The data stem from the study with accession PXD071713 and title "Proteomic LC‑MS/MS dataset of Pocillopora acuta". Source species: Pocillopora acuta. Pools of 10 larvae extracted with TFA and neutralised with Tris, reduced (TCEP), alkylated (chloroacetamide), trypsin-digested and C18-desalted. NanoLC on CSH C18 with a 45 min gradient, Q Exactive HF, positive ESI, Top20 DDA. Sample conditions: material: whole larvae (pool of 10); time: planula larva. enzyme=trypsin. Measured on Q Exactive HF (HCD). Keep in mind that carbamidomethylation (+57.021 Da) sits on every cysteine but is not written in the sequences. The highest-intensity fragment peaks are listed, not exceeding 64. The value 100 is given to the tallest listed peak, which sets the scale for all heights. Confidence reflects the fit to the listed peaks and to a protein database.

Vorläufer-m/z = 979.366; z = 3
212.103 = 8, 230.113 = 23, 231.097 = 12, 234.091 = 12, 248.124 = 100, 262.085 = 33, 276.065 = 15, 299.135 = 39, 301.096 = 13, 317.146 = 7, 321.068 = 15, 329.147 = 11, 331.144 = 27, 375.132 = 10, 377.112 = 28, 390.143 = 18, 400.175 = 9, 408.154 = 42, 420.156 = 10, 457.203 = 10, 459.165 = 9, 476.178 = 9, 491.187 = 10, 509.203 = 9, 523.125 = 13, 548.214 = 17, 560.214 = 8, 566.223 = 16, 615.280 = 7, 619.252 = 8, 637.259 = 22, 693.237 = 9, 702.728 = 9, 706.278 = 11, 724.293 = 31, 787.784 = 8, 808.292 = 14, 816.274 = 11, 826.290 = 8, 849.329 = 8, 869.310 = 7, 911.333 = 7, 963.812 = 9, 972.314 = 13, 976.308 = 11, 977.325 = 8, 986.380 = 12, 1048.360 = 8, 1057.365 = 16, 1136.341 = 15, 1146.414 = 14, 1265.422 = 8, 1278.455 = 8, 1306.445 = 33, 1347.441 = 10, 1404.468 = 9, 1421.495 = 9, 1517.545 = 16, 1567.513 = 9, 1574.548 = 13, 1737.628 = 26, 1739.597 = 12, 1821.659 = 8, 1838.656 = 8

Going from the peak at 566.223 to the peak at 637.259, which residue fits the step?
Delta = 71.036; match: alanine (A) (residue mass 71.037).

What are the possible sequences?
#1 AVCCSDGVHCCPNGYTCDVSAGTCTQ | 99%

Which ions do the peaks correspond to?
212.103 is int. PN; 230.113 is y2-H2O; 231.097 is y2-NH3; 234.091 is int. TC-CO; 248.124 is y2; 262.085 is int. TC; 276.065 is int. CD; 317.146 is int. SAGT; 321.068 is int. CC; 331.144 is b3; 375.132 is int. CDV; 377.112 is int. TCD; 390.143 is y3-H2O; 408.154 is y3; 420.156 is int. GTCT; 476.178 is int. TCDV; 491.187 is y4-H2O; 509.203 is y4; 523.125 is int. CCSD; 548.214 is y5-H2O; 566.223 is y5; 619.252 is y6-H2O; 637.259 is y6; 693.237 is b6; 706.278 is y7-H2O; 724.293 is y7; 787.784 is b14²⁺; 849.329 is b8; 869.310 is b15²⁺; 911.333 is b16-NH3²⁺; 986.380 is b9; 1048.360 is b18-H2O²⁺; 1057.365 is b18²⁺; 1146.414 is b10; 1278.455 is a11; 1306.445 is b11; 1517.545 is b13; 1574.548 is b14; 1737.628 is b15; 1821.659 is b16-NH3; 1838.656 is b16

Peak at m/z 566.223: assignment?
The peak at m/z 566.223 comes from y5, that is, the last 5 residues (GTCTQ), charge 1+.

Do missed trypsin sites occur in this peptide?
No missed sites.

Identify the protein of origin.
Granulins domain-containing protein (PMEA_00012568, A0AAU9WWD3, Pocillopora meandrina), residues 187 to 212.

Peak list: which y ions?
y2, y3, y4, y5, y6 and y7.